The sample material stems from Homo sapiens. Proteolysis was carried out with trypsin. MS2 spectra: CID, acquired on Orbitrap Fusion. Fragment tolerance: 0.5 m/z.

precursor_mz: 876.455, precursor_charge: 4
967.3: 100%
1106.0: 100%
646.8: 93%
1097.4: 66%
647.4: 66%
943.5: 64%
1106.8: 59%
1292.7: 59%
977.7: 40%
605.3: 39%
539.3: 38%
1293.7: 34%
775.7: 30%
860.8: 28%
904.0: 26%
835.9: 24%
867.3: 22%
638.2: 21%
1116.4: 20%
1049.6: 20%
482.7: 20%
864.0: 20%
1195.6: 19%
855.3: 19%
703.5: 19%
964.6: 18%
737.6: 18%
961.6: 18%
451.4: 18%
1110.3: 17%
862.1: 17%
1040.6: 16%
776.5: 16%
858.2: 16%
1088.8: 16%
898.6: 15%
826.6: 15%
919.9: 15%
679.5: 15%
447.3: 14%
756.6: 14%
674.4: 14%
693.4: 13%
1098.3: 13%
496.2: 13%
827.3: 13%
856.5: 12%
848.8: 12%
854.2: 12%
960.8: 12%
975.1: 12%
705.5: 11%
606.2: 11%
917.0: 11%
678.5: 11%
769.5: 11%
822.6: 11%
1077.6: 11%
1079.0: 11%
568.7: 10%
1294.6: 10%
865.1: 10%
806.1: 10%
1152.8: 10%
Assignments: y(4) = 496.2, y(6) +C(cam)I = 769.5, y(10) = 1195.6, y(11) +P = 1292.7, y(11)²⁺ = 646.8, y(12)²⁺ +L = 703.5, y(14)²⁺ +GS = 775.7, b(4) = 693.4, b(7) +AEA = 964.6, b(8) +L = 1077.6, b(13)²⁺ = 977.7, b(16)²⁺ or y(17)²⁺ = 1106.0
ID: (tmtpro)-GDSEAEALSEIK(tmtpro)DGSLPPELSC(cam)IPSHR (99%)
Modified residues: a TMTpro tag on the N-terminus, a TMTpro tag on K12 and carbamidomethylation on C22 | Chemical formula: C137[13C]14H246N36[15N]4O52S | Calculated mass: 3501.7907 Da | Cleavages seen: 9 of 26 | Organism: Homo sapiens | Measured neutral mass: 3501.791 Da | Residues the ladder does not order: G1-E4, A5-A7, S9-D13, G14-S15, P18-S21, C22-I23, P24-R27